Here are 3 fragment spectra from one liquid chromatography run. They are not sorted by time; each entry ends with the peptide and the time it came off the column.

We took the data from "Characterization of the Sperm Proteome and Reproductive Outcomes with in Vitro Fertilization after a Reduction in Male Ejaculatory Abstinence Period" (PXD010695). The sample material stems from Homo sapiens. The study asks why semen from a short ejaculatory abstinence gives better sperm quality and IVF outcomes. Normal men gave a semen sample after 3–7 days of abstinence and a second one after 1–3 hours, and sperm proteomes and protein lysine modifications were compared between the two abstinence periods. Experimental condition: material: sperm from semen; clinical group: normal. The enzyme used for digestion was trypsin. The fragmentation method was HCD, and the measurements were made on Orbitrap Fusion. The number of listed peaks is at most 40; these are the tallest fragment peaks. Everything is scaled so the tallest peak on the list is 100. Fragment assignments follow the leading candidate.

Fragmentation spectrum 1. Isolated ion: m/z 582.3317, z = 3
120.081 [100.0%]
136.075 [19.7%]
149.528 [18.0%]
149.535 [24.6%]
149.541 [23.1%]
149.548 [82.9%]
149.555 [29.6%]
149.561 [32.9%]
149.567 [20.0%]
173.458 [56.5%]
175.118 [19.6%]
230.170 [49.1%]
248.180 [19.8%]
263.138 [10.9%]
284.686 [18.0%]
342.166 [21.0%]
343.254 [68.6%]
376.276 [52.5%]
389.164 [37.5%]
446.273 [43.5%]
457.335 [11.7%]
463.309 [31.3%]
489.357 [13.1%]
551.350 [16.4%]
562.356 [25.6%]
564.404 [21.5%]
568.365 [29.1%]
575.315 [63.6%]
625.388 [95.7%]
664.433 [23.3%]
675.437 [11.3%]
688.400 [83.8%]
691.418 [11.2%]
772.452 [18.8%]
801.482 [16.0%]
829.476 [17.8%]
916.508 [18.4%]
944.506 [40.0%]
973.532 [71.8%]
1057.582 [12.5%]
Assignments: 175.118 [y_1+], 446.273 [y_4+], 575.315 [y_5+], 688.400 [y_6+], 801.482 [y_7+], 916.508 [y_8+], 973.532 [y_9+], 343.254 [b_1+], 568.365 [b_3+], 625.388 [b_4+], 772.452 [b_5+], 829.476 [b_6+], 944.506 [b_7+], 1057.582 [b_8+], 120.081 [imm(F)], 230.170 [tag ion]
Ranked matches:
1. (+229.16)-IPQGFGN(+0.98)LLEGLTR (high, 99%)
RT (min): 36.5

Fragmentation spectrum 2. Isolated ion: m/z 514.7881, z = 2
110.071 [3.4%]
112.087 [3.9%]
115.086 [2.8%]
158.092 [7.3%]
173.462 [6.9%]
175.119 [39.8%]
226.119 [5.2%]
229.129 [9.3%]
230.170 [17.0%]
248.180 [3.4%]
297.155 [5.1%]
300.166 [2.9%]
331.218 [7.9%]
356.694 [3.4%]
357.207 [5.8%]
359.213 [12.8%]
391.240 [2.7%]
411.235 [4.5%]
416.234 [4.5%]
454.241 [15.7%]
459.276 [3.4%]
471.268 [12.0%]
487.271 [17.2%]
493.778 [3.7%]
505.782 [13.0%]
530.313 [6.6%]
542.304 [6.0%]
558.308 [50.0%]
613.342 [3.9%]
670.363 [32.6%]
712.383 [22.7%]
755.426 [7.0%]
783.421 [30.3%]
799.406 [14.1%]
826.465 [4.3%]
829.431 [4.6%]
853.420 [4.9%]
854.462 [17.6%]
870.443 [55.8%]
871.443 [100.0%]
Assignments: 175.119 [y_1+], 471.268 [y_5+], 542.304 [y_6+], 613.342 [y_7+], 670.363 [y_8+], 359.213 [b_1+], 416.234 [b_2+], 487.271 [b_3+], 558.308 [b_4+], 712.383 [b_6+], 783.421 [b_7+], 854.462 [b_8+], 158.092 [y_1-NH3+], 229.129 [y_2-NH3+], 300.166 [y_3-NH3+], 454.241 [y_5-NH3+], 331.218 [a_1+], 459.276 [a_3+], 530.313 [a_4+], 755.426 [a_7+], 826.465 [a_8+], 505.782 [prec-H2O++], 226.119 [int. APG], 297.155 [int. GAAP], 112.087 [imm(R-NH3)], 230.170 [tag ion]
Ranked matches:
1. (+229.16)-EGAAPGAAR (high, 99%)
RT (min): 8.8

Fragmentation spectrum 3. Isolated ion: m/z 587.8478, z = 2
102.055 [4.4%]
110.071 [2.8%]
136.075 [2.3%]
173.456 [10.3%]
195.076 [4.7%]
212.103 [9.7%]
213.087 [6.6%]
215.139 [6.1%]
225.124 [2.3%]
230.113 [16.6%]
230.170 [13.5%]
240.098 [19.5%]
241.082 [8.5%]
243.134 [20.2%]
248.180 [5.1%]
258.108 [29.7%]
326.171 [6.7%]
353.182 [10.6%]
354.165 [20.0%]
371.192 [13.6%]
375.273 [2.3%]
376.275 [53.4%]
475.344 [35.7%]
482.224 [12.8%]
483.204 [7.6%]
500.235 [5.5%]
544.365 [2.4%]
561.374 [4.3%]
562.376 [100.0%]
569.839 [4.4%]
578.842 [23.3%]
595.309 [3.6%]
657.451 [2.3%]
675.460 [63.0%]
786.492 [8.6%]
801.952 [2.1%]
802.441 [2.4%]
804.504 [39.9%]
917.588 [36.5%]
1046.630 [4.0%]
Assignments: 376.275 [y_1+], 475.344 [y_2+], 562.376 [y_3+], 675.460 [y_4+], 804.504 [y_5+], 917.588 [y_6+], 1046.630 [y_7+], 258.108 [b_2+], 371.192 [b_3+], 500.235 [b_4+], 544.365 [y_3-H2O+], 657.451 [y_4-H2O+], 786.492 [y_5-H2O+], 240.098 [b_2-H2O+], 241.082 [b_2-NH3+], 353.182 [b_3-H2O+], 354.165 [b_3-NH3+], 482.224 [b_4-H2O+], 483.204 [b_4-NH3+], 595.309 [b_5-H2O+], 230.113 [a_2+], 578.842 [prec-H2O++], 215.139 [int. EL-CO], 225.124 [int. EL-H2O], 243.134 [int. EL], 102.055 [imm(E)], 230.170 [tag ion]
Ranked matches:
1. QELELSVK(+229.16) (high, 99%)
RT (min): 21.1